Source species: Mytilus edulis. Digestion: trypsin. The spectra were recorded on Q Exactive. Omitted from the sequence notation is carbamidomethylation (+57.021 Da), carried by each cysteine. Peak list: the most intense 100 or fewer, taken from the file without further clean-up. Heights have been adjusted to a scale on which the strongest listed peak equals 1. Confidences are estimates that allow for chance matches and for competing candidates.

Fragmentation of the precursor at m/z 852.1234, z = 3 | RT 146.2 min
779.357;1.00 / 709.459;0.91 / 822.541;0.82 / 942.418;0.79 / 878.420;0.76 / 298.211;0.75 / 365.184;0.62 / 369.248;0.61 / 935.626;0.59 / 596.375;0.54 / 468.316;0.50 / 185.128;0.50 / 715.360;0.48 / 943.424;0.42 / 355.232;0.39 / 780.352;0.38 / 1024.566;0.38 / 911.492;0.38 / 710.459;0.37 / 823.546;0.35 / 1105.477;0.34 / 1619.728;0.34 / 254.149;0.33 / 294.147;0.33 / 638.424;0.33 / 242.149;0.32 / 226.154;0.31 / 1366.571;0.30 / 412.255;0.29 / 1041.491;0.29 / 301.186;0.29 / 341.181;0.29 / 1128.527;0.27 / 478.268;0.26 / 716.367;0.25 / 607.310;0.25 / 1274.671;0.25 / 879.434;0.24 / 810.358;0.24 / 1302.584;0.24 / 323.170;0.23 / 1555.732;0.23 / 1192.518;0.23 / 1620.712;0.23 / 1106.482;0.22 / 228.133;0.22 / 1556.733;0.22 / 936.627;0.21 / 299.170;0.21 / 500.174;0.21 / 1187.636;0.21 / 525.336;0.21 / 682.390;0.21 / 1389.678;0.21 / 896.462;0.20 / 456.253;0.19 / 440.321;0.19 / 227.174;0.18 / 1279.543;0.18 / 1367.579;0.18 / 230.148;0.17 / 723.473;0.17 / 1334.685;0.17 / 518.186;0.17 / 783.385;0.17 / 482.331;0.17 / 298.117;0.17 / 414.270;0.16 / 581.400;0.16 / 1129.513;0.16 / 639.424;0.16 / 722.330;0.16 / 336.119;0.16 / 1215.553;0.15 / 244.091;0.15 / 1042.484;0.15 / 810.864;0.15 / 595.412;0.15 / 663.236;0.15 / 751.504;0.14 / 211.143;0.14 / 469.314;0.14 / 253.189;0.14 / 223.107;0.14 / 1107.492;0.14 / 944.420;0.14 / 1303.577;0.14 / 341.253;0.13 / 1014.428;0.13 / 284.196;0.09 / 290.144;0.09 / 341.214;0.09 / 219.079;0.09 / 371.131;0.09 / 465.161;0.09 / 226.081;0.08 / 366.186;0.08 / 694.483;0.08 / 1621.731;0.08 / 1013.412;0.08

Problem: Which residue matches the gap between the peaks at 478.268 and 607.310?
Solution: The interval measures 129.042 and matches glutamate (E), residue mass 129.043.

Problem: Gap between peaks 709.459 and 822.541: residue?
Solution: The residue matching the gap of 113.082 is leucine or isoleucine (L/I), residue mass 113.084.

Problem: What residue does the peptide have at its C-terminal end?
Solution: Lysine, symbol K.

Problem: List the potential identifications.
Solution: ALLAVQILLPGVSSSYYGDEIAM(+15.99)K
Estimated confidence: confident
Other candidates: n/a

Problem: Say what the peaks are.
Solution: b2 185.128, int. LP 211.143, int. AM(+15.99) 219.079, int. LL 227.174, int. VQ 228.133, y2-CH4SO 230.148, int. QI 242.149, int. PGV 254.149, int. LAV 284.196, y2 294.147, b3 298.211, int. AVQ 299.170, y3-CH4SO 301.186, int. YGD 336.119, int. PGVS 341.181, int. VQI 341.214, a4 341.253, int. QIL 355.232, y3 365.184, y3 isotope 366.186, b4 369.248, int. LAVQ 412.255, y4-CH4SO 414.270, a5 440.321, int. YGDE 465.161, b5 468.316, y4 478.268, b6 596.375, y5 607.310, b7 709.459, b7 isotope 710.459, y7-CH4SO 715.360, y7-CH4SO isotope 716.367, y6 722.330, y7 779.357, y15 2+ 810.358, y15 2+ isotope 810.864, b8 822.541, b8 isotope 823.546, y8-CH4SO 878.420, b9 935.626, b9 isotope 936.627, y8 942.418, y8 isotope 943.424, y8 2nd isotope 944.420, y9-CH4SO 1041.491, y9 1105.477, y9 isotope 1106.482, y9 2nd isotope 1107.492, y10 1192.518, y11-CH4SO 1215.553, y11 1279.543, y12-CH4SO 1302.584, y12-CH4SO isotope 1303.577, y12 1366.571, y12 isotope 1367.579, y15 1619.728

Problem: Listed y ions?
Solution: y2, y3, y4, y5, y6, y7, y8, y9, y10, y11, y12 and y15.

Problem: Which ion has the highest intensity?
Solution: The annotation at m/z 779.357 is y7, which stands for the last 7 residues (GDEIAMK), charge 1+.